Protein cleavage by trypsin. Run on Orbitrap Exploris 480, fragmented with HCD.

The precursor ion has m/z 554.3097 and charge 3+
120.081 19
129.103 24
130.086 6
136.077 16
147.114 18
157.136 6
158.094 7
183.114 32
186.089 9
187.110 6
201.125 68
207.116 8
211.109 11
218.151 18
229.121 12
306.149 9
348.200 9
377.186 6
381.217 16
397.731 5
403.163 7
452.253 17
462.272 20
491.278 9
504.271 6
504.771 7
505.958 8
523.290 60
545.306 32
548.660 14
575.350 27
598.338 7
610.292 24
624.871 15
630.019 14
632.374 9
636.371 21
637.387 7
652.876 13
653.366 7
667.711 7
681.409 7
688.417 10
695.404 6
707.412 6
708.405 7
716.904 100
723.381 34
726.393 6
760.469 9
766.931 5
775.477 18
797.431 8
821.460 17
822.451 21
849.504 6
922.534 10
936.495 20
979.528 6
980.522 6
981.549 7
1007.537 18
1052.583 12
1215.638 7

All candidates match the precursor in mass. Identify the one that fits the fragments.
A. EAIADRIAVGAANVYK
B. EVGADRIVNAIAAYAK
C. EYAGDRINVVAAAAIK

B
Matched b and y fragment ions: 3 for A, 11 for B and 1 for C.

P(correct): 99%
Assigned peaks: {"y1-H2O": 129.103, "y1-NH3": 130.086, "imm. Y": 136.077, "y1": 147.114, "int NA-CO": 158.094, "int NA": 186.089, "a2": 201.125, "b2-H2O": 211.109, "y2": 218.151, "b2": 229.121, "b6-NH3^2": 306.149, "int AAYA": 377.186, "y3": 381.217, "y4": 452.253, "b10-H2O^2": 504.271, "b10-NH3^2": 504.771, "y5": 523.290, "b6-H2O": 610.292, "y6": 636.371, "y12^2": 652.876, "y7": 707.412, "y14^2": 716.904, "b7-H2O": 723.381, "y8": 821.460, "b8-H2O": 822.451, "b9-H2O": 936.495, "b10-H2O": 1007.537}